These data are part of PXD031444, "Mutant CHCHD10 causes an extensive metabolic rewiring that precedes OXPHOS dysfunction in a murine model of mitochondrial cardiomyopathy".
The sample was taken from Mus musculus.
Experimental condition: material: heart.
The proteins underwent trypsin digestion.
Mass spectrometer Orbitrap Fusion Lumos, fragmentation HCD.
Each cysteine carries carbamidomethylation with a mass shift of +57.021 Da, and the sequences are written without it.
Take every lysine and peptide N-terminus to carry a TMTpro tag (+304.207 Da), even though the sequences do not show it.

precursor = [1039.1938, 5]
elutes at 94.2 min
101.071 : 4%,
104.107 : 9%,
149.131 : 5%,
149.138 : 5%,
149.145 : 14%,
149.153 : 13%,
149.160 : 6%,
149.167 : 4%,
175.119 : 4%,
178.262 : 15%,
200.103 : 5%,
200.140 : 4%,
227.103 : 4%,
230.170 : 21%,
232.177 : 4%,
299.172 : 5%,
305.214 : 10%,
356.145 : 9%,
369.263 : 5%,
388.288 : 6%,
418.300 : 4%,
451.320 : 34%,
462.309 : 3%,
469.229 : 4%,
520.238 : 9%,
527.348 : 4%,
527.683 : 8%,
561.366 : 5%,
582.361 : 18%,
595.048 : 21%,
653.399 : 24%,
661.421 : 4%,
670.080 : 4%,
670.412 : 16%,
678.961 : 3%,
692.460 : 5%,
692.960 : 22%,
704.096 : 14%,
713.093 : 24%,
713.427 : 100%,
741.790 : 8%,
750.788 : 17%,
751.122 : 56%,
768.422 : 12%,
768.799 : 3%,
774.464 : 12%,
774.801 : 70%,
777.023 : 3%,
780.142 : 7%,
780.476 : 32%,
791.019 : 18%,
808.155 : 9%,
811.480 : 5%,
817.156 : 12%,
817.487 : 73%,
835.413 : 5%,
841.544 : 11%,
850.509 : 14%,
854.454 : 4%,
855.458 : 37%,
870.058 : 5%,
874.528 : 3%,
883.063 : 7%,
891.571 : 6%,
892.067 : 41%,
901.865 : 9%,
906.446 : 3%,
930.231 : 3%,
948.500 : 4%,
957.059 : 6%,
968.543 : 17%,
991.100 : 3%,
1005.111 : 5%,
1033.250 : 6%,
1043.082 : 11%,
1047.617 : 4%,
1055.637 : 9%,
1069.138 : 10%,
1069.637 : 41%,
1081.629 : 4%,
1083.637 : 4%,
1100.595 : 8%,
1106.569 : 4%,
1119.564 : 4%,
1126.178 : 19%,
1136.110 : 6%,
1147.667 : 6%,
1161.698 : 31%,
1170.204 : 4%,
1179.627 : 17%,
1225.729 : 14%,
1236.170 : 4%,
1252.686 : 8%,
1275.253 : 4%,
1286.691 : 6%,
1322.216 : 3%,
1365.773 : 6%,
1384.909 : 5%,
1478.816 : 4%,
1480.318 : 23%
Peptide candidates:
  KQSKPVTTPEEIAQVATISAN(deam)GDKDIGNIISDAMK	98%
Molecular formula: C196[13C]35H389N47[15N]10O72S
Theoretical neutral mass: 5190.9129 Da
Bonds covered: 27 of 34
Taxon: Mus musculus
Precursor neutral mass: 5190.933 Da
Identified fragments:
- y1 +K, 451.320
- y2 +M, 582.361
- y3 +A, 653.399
- y4 +D, 768.422
- y5 +S, 855.458
- y6 +I, 968.543
- y7 +I, 1081.629
- y9 +GN, 1252.686
- y10 +I, 1365.773
- y12^2 +KD, 957.059
- y14^2 +GD, 1043.082
- y15^2 +N(deam), 1100.595
- y16^2 +A, 1136.110
- y17^2 +S, 1179.627
- y18^2 +I, 1236.170
- y19^2 +T, 1286.691
- y20^2 +A, 1322.216
- b1^2 +K, 369.263
- b4 +QSK, 1384.909
- b4^2, 692.960
- b4^3, 462.309
- b6^2 +PV, 791.019
- b6^3, 527.683
- b7^2 +T, 841.544
- b7^3, 561.366
- b8^2 +T, 892.067
- b8^3, 595.048
- b10^2 +PE, 1005.111
- b10^3, 670.412
- b11^2 +E, 1069.637
- b11^3, 713.427
- b12^2 +I, 1126.178
- b12^3, 751.122
- b13^2 +A, 1161.698
- b13^3, 774.801
- b14^2 +Q, 1225.729
- b14^3, 817.487
- b15^2 +V, 1275.253
- b15^3, 850.509
- b8-H2O^2, 883.063
- int. AQ, 200.103
- int. PE, 227.103
- int. AQV, 299.172
- int. PEE, 356.145
- int. PEEI, 469.229
- int. KDI, 661.421
- Q immonium, 101.071
- cleaved tag, 305.214